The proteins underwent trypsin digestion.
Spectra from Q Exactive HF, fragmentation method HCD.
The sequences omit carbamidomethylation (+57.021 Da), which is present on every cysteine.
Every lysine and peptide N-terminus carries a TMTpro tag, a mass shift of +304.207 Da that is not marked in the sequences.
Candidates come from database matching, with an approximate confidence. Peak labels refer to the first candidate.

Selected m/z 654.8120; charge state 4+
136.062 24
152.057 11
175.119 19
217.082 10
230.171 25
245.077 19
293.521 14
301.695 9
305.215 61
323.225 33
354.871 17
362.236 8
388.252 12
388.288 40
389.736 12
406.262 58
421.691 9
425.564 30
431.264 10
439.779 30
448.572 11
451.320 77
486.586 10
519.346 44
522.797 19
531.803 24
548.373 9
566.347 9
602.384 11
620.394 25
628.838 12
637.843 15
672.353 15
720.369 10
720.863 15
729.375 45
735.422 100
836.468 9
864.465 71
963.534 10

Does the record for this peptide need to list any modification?
Yes, this peptide has phosphorylation on S8 and phosphorylation on S11.

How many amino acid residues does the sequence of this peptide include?
The peptide is 16 residues long.

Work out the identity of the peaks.
217.082: internal TD; 245.077: internal DE; 293.521: y(4)+++; 305.215: cleaved tag; 406.262: b(1)+; 431.264: y(4)-NH3++; 439.779: y(4)++; 451.320: y(1)+; 519.346: b(2)+; 531.803: y(6)-H3PO4++; 566.347: y(2)+; 602.384: b(3)-H2O+; 620.394: b(3)+; 637.843: y(8)-H3PO4++; 735.422: b(4)+; 836.468: a(5)+; 864.465: b(5)+; 963.534: b(6)+

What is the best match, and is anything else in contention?
#1 TLTDEVNS(+79.97)PDS(+79.97)DRRDK	confident, 99%

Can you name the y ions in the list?
y1, y2 and y4.

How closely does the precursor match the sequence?
Computed m/z 654.8104, giving +2.4 ppm error.